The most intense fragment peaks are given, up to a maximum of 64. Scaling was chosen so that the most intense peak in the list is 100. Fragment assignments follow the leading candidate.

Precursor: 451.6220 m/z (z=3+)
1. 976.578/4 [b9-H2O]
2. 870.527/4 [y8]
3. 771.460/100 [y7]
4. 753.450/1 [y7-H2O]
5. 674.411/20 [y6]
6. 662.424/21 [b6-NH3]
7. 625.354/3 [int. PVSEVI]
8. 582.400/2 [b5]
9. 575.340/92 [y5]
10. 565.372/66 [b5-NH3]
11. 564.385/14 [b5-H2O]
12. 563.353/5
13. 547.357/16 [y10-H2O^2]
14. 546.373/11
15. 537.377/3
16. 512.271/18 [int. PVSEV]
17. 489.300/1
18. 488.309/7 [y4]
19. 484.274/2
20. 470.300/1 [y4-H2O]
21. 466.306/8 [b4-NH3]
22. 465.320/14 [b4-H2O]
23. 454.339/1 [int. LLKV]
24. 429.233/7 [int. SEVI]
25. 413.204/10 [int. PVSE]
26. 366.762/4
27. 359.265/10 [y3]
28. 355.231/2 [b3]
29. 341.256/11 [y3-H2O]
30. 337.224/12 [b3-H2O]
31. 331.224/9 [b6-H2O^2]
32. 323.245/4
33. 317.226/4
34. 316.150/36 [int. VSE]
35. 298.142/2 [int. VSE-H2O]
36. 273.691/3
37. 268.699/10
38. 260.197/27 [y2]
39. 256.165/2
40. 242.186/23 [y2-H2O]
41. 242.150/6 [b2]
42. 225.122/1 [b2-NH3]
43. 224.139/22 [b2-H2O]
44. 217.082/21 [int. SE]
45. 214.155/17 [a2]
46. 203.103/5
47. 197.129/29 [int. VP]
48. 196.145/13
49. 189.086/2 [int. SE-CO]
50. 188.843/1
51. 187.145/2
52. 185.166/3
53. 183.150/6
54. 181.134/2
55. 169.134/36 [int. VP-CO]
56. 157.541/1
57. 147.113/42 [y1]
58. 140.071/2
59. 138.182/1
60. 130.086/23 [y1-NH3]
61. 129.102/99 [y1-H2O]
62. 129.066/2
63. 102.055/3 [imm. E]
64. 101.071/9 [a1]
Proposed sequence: QLLKVPVSEVIK
Match confidence: secure, 99%
Other contenders: none in contention
Modified residues: none | Calculated mass: 1351.8439 Da | Bond coverage: 10 of 11 | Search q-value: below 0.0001 | Source protein: DNA primase DnaG (dnaG, A0A060HGP2)

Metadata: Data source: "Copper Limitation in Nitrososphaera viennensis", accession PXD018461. Sample organism: Nitrososphaera viennensis EN76. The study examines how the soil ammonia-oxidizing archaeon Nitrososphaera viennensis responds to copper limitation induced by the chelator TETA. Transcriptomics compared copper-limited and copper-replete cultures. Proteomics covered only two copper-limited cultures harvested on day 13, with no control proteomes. Conditions of this sample: strain: EN76; material: cells; treatment: copper limitation (TETA chelator); time: 13 days; extract: TRIzol protein extract. The peptides result from digestion with trypsin. Note that the instrument was Q Exactive Plus. Multiply charged fragments may be listed at their singly charged m/z, since the data were charge-deconvoluted.